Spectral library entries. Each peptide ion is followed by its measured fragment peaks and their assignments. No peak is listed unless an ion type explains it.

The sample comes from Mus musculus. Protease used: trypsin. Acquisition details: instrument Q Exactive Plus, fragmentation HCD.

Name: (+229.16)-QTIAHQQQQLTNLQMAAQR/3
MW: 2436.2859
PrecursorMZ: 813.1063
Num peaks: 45
101.071 16 imm Q
110.072 69 imm H
175.119 27 y(1)
209.103 5 int. AH
216.098 5 int. TN
230.170 13 cleaved tag
242.150 5 int. QL
257.124 16 int. QQ
266.125 9 int. HQ
286.151 6 y(2)-NH3
303.177 6 y(2)
330.233 5 a(1)
358.228 16 b(1)
374.215 10 y(3)
385.182 7 int. QQQ
390.732 32 b(5)(2+)
445.251 14 y(4)
454.761 51 b(6)(2+)
459.276 25 b(2)
510.277 7 b(7)-NH3(2+)
518.790 33 b(7)(2+)
544.366 8 a(3)
554.349 6 b(3)-H2O
572.360 42 b(3)
574.308 5 b(8)-NH3(2+)
576.292 13 y(5)
582.820 23 b(8)(2+)
615.403 5 a(4)
638.337 9 b(9)-NH3(2+)
643.397 100 b(4)
646.849 22 b(9)(2+)
703.391 5 b(10)(2+)
703.891 6 b(10)(2+) iso1
704.349 17 y(6)
752.461 13 a(5)
780.455 36 b(5)
807.428 7 p-NH3(3+)
817.435 11 y(7)
908.514 11 b(6)
931.476 18 y(8)
1032.525 39 y(9)
1145.608 24 y(10)
1256.643 7 y(11)-NH3
1273.667 13 y(11)
1401.727 9 y(12)
ID confidence: 90%

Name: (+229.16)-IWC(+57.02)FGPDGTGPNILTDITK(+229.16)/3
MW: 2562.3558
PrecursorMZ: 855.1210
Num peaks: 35
120.080 13 imm F
155.081 15 int. GP
184.107 12 int. PN-CO
212.102 57 int. PN
213.086 12 int. PD
215.138 6 int. LT
230.169 74 cleaved tag
269.123 25 int. GPN
270.107 19 int. GPD
312.153 4 int. LTD-H2O
315.258 18 a(1)
325.185 18 int. PNI
330.164 7 int. LTD
343.253 41 b(1)
376.274 65 y(1)
382.206 9 int. GPNI
477.321 100 y(2)
529.331 21 b(2)
590.405 48 y(3)
661.365 9 a(3)
689.361 35 b(3)
705.431 39 y(4)
788.468 5 y(5)-H2O
806.477 69 y(5)
836.428 27 b(4)
893.448 40 b(5)
901.550 6 y(6)-H2O
919.561 40 y(6)
1105.528 23 b(7)
1162.549 10 b(8)
1235.602 6 a(9)
1245.581 4 b(9)-H2O
1263.597 16 b(9)
1302.609 5 b(10)-H2O
1320.619 13 b(10)
ID confidence: 99%

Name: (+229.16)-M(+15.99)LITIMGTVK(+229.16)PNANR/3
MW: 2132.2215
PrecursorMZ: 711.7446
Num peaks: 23
158.092 3 y(1)-NH3
175.118 16 y(1)
230.169 39 cleaved tag
377.204 3 b(1)
426.290 9 b(2)-CH4SO
464.778 3 y(6)(2+)
490.286 3 b(2)
539.373 7 b(3)-CH4SO
554.266 4 y(5)-NH3
571.292 15 y(5)
593.345 3 y(9)(2+)
640.422 8 b(4)-CH4SO
690.412 50 p-CH4SO(3+)
690.746 100 p-CH4SO(3+) iso1
704.419 3 b(4)
715.407 4 y(11)(2+)
753.504 4 b(5)-CH4SO
765.933 5 y(12)(2+)
879.013 2 y(14)(2+)
928.551 3 y(6)
1185.682 6 y(9)
1316.725 3 y(10)
1530.863 2 y(12)
ID confidence: 99%

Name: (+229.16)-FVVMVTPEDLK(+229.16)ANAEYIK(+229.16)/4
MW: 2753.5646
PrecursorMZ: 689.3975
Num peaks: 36
102.055 6 imm E
104.053 16 imm M
120.081 33 imm F
136.075 33 imm Y
186.087 7 int. AN
199.107 14 int. TP
201.086 4 int. AE
201.123 12 int. VT
227.102 12 int. PE
230.169 88 cleaved tag
342.128 23 int. PED
349.242 7 a(1)
376.274 100 y(1)
377.238 26 b(1)
448.310 6 a(2)
476.306 49 b(2)
489.358 41 y(2)
547.379 5 a(3)
575.374 92 b(3)
586.375 6 int. DLK(+229.16)
652.421 31 y(3)
678.421 5 a(4)
697.923 6 y(8)(2+)
706.413 91 b(4)
715.416 6 int. EDLK(+229.16)
754.464 8 y(9)(2+)
754.964 11 y(9)(2+) iso1
781.462 14 y(4)
805.482 35 b(5)
811.977 8 y(10)(2+)
812.474 16 int. PEDLK(+229.16)
852.501 8 y(5)
906.529 17 b(6)
925.023 32 y(12)(2+)
966.545 7 y(6)
1037.581 5 y(7)
ID confidence: 99%

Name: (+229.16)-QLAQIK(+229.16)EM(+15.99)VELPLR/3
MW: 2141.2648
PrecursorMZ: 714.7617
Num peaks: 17
101.071 5 imm Q
158.092 6 y(1)-NH3
175.119 34 y(1)
230.170 100 cleaved tag
330.233 7 a(1)
358.228 19 b(1)
368.228 9 y(3)-NH3
385.255 7 y(3)
471.312 10 b(2)
498.338 14 y(4)
542.349 7 b(3)
570.877 5 b(6)(2+)
635.398 8 b(7)(2+)
670.406 8 b(4)
693.428 48 p-CH4SO(3+)
693.762 83 p-CH4SO(3+) iso1
726.450 5 y(6)
ID confidence: 99%